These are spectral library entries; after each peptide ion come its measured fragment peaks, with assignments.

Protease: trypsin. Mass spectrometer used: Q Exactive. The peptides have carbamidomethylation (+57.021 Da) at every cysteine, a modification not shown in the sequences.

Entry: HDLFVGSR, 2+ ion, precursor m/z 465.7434
69.071 2
70.066 22
72.082 6 Imm-V
84.045 2
84.082 4
86.097 67 Imm-L/I
101.071 3
105.066 7
110.072 100 Imm-H
112.087 2 Imm-R-17
120.081 3 Imm-F
129.103 6
131.118 12
136.076 2
136.087 1
138.066 4
141.066 2
141.102 8
147.113 2
157.134 2
158.093 3 y1-17
169.097 5
175.119 10 y1
181.061 2
181.109 8
183.150 2
197.129 2
201.124 3
211.144 2
214.155 3
216.098 11
225.099 2 a2
225.123 5
226.119 2
235.083 2 b2-18
242.150 11
253.093 28 b2
261.155 4
302.146 4 y3-17
304.330 2
315.166 3
319.173 2 y3
348.167 7 b3-18
366.177 4 b3
371.204 3
372.188 3
376.187 2 int(DLF)
389.215 3
401.215 2 y4-17
418.241 6 y4
478.227 2
517.310 3
565.310 10 y5
575.316 6
616.378 5
648.332 6
678.394 22 y6
688.401 6
715.446 6
719.367 5
793.421 17 y7
P(correct): 0.99

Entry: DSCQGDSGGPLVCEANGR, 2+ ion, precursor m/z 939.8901
129.413 7
133.043 30 Imm-C(cam)
136.062 21
148.562 6
172.296 8
175.120 7 y1
178.065 9
202.083 8 int(SGG)
208.620 5
216.826 5
232.140 10 y2
240.208 5
240.647 6
245.577 5
254.077 8
286.563 5
289.097 12 int(CQ)
291.180 7
304.343 16
306.240 5
324.632 6
345.086 28 b3-18
346.184 6 y3
363.097 11 b3
365.382 5
402.519 6
417.220 25 y4
461.145 9 int(CQGD)
509.904 5
546.263 10 y5
625.512 6
706.294 100 y6
733.375 8
738.948 7
805.363 42 y7
808.858 6
931.057 5
983.945 7
1015.498 40 y9
1072.519 31 y10
1129.542 47 y11
1216.576 44 y12
1331.599 6 y13
1332.605 6 y13 isotope
1388.626 41 y14
1516.664 7
1536.077 7
1598.274 6
1820.095 5
P(correct): 0.99

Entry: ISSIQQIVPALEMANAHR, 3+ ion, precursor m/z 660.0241
136.076 10
141.102 10 int(PA-28)
143.118 3
146.093 3
147.113 4
155.118 7
169.097 24 int(PA)
171.113 6
173.129 40 a2
175.119 23 y1
183.113 18 b2-18
185.165 6
196.145 3
197.129 4 int(VP)
201.123 21 b2
214.155 8 int(IQ-28)
224.140 7
225.124 8 int(LE-18)
227.103 3
239.114 9
240.098 13
242.150 17 int(IQ)
243.134 7 int(LE)
244.166 12
252.134 14
257.125 17 int(QQ)
270.145 40 b3-18
282.181 7 int(PAL)
288.155 6 b3
304.331 10
312.178 6 y2
323.207 11
325.187 7
329.182 3 int(SIQ)
341.218 7 int(QIV)
352.198 7
353.182 19
355.234 6
370.209 10 int(IQQ)
373.244 3
383.215 7 y3
383.229 7 b4-18
411.224 12 int(PALE)
451.266 4
454.230 3
469.277 3 int(QQIV)
497.258 11 y4
544.275 3
555.280 3 y10(2+)
568.296 19 y5
641.304 6
657.358 12 b6
692.338 3
699.336 27 y6
770.441 3 b7
789.446 7
828.378 23 y7
854.383 3
941.464 12 y8
1012.500 8 y9
1046.577 3
1109.552 100 y10
1208.624 13 y11
1322.706 3
P(correct): 0.99

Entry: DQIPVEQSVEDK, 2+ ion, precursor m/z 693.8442
100.706 1
100.740 2
101.072 4 Imm-Q
102.056 3 Imm-E
110.072 4
113.727 1
120.082 5
123.463 1
129.067 2
129.103 7 y1-18
129.394 1
130.087 3 y1-17
133.061 31
136.076 2
143.118 2
147.113 5 y1
148.541 2
152.057 1
162.767 1
169.098 2
169.134 7 int(PV-28)
172.072 5
175.120 1
178.054 2
197.129 4 int(PV)
202.083 5
209.057 2
211.145 1 int(IP)
216.099 5 a2
226.083 8 b2-18
227.067 12 b2-17
229.119 2 int(VE)
244.094 100 b2
256.873 1
262.141 2 y2
277.119 1
287.100 2
298.140 2
304.331 7
312.157 2
326.172 3 int(PVE)
332.007 1
355.446 1
357.178 3 b3
359.435 2
391.184 2 y3
454.231 2 b4
541.265 1 int(PVEQS)
577.286 4 y5
622.320 2
640.331 2 int(PVEQSV)
647.419 1
705.348 1 y6
715.385 1
761.363 1
769.376 2
834.386 5 y7
839.796 1
919.359 1
933.455 4 y8
1012.499 1 y9-18
1030.510 36 y9
1143.593 2 y10
1309.793 1
P(correct): 0.99

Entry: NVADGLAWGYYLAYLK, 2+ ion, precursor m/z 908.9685
129.102 15 y1-18
130.086 8 y1-17
131.285 8
132.663 8
136.076 53 Imm-Y
147.113 11 y1
159.092 16 Imm-W
169.097 19
171.113 8 int(VA)
172.280 12
178.054 8
186.124 100 a2
200.556 8
214.119 53 b2
226.119 10
258.230 8
260.197 16 y2
261.519 8
277.075 8
285.040 8
285.156 38 b3
296.682 9
296.908 7
298.181 9
313.186 8
322.045 8
325.567 8
339.166 8
357.178 8 int(ADGL)
363.623 7
400.219 8
401.990 7
423.260 13 y3
440.176 8 b5-17
470.418 8
494.298 11 y4
550.861 8
557.611 7
596.273 8
600.255 8
607.565 8
690.507 9
701.921 8
713.102 8
725.642 8
732.551 12
770.445 9 y6
990.526 17 y8
1033.188 8
1176.606 15 y9
1177.614 25
1199.302 9
1247.642 19 y10
1675.914 10
P(correct): 0.99